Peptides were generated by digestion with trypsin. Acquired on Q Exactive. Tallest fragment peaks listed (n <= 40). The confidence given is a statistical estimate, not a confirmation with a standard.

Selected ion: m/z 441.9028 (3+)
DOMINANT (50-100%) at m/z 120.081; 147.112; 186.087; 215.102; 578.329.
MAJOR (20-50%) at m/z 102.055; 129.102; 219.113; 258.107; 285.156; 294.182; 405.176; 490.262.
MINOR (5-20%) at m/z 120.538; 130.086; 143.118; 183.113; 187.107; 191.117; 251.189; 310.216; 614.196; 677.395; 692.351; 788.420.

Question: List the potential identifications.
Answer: FAEGIEVGQVFK (near certain, 99%)

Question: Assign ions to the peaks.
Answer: 120.08 [F immonium]; 578.33 [y5]; 147.11 [y1]; 186.09 [internal GQ]; 102.06 [E immonium]; 258.11 [internal AEG]; 129.10 [y1-H2O]; 285.16 [internal VGQ]; 294.18 [y2]; 405.18 [b4]; 219.11 [b2]; 191.12 [a2]; 130.09 [y1-NH3]; 677.40 [y6]; 788.42 [y7-H2O]

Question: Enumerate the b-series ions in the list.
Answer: b2 and b4.

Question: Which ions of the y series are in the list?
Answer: y1, y2, y5 and y6.

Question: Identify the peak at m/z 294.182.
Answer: The signal at m/z 294.182 is annotated y2: the last 2 residues (FK), charge 1+.

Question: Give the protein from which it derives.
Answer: Proline--tRNA ligase (proS, O31755), residues 402 to 413.